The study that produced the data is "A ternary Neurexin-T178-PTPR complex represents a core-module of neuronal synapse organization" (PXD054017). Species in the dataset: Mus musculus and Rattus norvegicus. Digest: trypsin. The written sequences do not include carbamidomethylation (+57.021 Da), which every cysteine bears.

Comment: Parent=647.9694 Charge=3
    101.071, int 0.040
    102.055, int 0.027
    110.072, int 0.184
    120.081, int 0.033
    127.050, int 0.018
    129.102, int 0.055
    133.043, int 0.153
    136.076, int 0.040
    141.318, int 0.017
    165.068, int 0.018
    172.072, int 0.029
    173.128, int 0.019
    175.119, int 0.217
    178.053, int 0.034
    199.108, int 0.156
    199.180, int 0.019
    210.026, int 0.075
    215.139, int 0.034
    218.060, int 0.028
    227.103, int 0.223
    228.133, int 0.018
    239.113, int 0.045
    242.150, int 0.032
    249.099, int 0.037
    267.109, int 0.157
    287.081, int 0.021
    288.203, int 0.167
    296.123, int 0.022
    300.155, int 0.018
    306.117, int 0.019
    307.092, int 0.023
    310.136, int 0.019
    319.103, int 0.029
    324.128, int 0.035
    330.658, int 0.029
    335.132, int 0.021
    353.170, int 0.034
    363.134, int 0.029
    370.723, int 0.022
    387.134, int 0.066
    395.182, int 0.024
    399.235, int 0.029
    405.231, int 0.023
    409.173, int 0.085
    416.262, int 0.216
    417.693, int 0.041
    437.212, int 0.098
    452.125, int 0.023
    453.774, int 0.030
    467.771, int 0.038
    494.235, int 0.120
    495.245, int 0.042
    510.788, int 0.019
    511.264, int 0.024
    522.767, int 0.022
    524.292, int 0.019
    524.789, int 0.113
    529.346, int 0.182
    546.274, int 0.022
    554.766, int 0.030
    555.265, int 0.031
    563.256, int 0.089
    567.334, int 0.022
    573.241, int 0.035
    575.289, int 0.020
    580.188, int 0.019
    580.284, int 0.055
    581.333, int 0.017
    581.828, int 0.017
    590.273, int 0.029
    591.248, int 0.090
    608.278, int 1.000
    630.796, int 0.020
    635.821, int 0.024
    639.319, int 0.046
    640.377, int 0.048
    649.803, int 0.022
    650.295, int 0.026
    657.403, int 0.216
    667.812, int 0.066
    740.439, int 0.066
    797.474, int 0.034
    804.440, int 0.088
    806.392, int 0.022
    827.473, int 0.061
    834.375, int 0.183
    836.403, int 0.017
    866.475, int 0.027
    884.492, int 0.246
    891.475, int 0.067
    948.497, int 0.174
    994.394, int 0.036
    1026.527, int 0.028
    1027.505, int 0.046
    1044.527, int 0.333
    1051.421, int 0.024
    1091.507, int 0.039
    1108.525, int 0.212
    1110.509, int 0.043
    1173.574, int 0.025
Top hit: HEGLGNPECGSM[+15.9949]QLQLR
Assignment confidence: 0.99
Molecular formula: C78H128N26O28S2 | Calculated mass: 1940.8833 Da | Precursor error: +1.6 ppm | Matched intensity: 79% | Protein: SLIT and NTRK-like family, member 4 (Slitrk4, A0A8I6AET5) | Protein positions: 653-669 | Species: Rattus norvegicus | Neutral mass: 1940.886 Da | Order taken from the database: H1-E2
Assigned peaks: y1 = 175.119, y2 = 288.203, y3 = 416.262, y4 = 529.346, y5 = 657.403, y6 = 804.440, y7 = 891.475, y8 = 948.497, y9 = 1108.525, y9++ = 554.766, y11++ = 667.812, b2 = 267.109, b3 = 324.128, b4 = 437.212, b5 = 494.235, b6 = 608.278, b7++ = 353.170, b8 = 834.375, b8++ = 417.693, b9 = 994.394, b10 = 1051.421, y3-NH3 = 399.235, y5-NH3 = 640.377, y6-CH4SO = 740.439, y7-CH4SO = 827.473, y8-CH4SO = 884.492, y9-CH4SO = 1044.527, y9-NH3 = 1091.507, y9-CH4SO++ = 522.767, y10-CH4SO = 1173.574, b2-H2O = 249.099, b3-H2O = 306.117, b6-H2O = 590.273, b6-NH3 = 591.248, b8-NH3++ = 409.173, a2 = 239.113, a6 = 580.284, internal GN = 172.072, internal PE-CO = 199.108, internal CG = 218.060, internal PE = 227.103, internal GLG = 228.133, internal QL = 242.150, internal EGL = 300.155, internal SM[+15.9949]Q = 363.134, internal PEC = 387.134, internal CGSM[+15.9949] = 452.125, imm(Q) = 101.071, imm(E) = 102.055, imm(H) = 110.072, imm(C(cam)) = 133.043, y9++ iso1 = 555.265